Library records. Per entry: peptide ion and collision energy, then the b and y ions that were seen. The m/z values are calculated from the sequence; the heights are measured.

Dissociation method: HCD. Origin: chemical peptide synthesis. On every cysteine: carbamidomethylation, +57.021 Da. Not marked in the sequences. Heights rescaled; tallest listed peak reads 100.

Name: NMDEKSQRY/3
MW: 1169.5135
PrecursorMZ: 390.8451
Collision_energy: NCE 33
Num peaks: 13
182.081 5 y1
246.091 2 b2
277.140 1 y4(2+)
338.182 14 y2
341.188 16 y5(2+)
405.709 10 y6(2+)
463.222 25 y7(2+)
466.241 22 y3
528.743 2 y8(2+)
553.273 100 y4
681.368 21 y5
810.410 5 y6
925.437 3 y7

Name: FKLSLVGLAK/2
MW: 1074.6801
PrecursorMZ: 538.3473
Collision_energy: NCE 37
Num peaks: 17
147.113 26 y1
218.150 42 y2
276.171 53 b2
331.234 19 y3
388.255 73 y4
389.255 41 b3
464.813 25 y9(2+)
476.287 3 b4
487.324 37 y5
589.371 2 b5
600.408 18 y6
687.440 72 y7
688.439 20 b6
745.461 4 b7
800.524 100 y8
858.545 2 b8
928.619 5 y9

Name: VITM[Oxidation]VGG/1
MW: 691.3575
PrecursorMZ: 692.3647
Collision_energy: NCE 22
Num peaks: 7
314.207 1 b3
379.165 12 y4
461.243 38 b4
480.212 48 y5
560.311 100 b5
593.296 1 y6
617.333 25 b6

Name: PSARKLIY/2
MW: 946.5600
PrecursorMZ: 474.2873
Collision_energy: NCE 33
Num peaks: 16
182.081 36 y1
185.092 9 b2
270.666 3 b5(2+)
295.165 17 y2
327.208 46 b6(2+)
382.245 1 y6(2+)
383.750 100 b7(2+)
412.230 5 b4
425.761 6 y7(2+)
536.344 2 y4
540.325 22 b5
653.409 61 b6
692.445 3 y5
763.482 19 y6
766.493 20 b7
850.515 71 y7

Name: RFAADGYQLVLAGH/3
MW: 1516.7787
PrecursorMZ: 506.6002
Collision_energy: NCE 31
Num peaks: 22
156.077 44 y1
213.098 43 y2
248.648 3 y5(2+)
281.143 2 b5(2+)
284.135 43 y3
304.177 1 b2
309.653 4 b6(2+)
375.214 6 b3
391.185 8 b7(2+)
397.219 58 y4
446.251 8 b4
455.214 6 b8(2+)
496.288 48 y5
511.756 4 b9(2+)
561.278 20 b5
609.372 35 y6
618.299 100 b6
737.430 5 y7
781.363 39 b7
909.421 34 b8
1022.505 9 b9
1121.574 1 b10

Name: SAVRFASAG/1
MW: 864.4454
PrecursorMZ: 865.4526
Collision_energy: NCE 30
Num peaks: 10
159.076 15 b2
234.108 9 y3
258.145 25 b3
414.246 100 b4
452.214 14 y5
561.314 30 b5
608.315 14 y6
632.352 18 b6
719.383 12 b7
790.421 37 b8